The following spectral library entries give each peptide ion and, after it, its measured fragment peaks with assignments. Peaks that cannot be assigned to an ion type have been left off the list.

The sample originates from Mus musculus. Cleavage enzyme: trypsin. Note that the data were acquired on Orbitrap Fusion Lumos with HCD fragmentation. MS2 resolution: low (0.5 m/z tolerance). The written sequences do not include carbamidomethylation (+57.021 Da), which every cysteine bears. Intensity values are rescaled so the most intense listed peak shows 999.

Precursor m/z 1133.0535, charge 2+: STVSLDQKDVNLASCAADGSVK
	390.2(999) "y4"
	147.1(674) "y1"
	894.4(584) "y9"
	831.7(370) "y16++"
	807.4(332) "y8"
	505.3(317) "y5"
	375.1(270) "b4"
	965.4(269) "y10"
	357.2(253) "b4-H2O"
	974.5(250) "b9"
	650.9(249) "b12++"
	647.4(236) "y7"
	129.1(216) "y1-H2O"
	946.2(193) "y18++"
	347.1(186) "a4"
	246.2(174) "y2"
ID confidence: near certain, 99%

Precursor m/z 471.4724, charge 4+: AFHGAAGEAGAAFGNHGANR
	536.4(999) "y11++"
	436.7(764) "y8++"
	741.3(602) "b8"
	363.4(490) "y7++"
	725.3(447) "y7"
	572.0(421) "y12++"
	417.2(388) "y4"
	507.7(302) "y10++"
	120.1(293) "imm F"
	612.2(277) "b7"
	742.3(275) "b8 13C"
	555.2(258) "b6"
	554.3(246) "y5"
	484.3(236) "b5"
	726.3(224) "y7 13C"
	175.2(223) "y1"
	371.3(197) "b8++"
	872.3(192) "y8"
	356.2(188) "b3"
	277.9(186) "y5++ or b6++"
ID confidence: near certain, 99%

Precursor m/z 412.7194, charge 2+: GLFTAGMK
	143.1(999) "a2"
	654.3(804) "y6"
	120.2(639) "imm F"
	507.3(356) "y5"
	655.3(310) "y6 13C"
	406.2(283) "y4"
	171.1(209) "b2"
	147.1(172) "y1"
	129.1(169) "y1-H2O"
	335.2(168) "y3"
	508.3(136) "y5 13C"
	636.3(103) "y6-H2O"
	278.2(101) "y2"
	407.2(70) "y4 13C"
ID confidence: near certain, 99%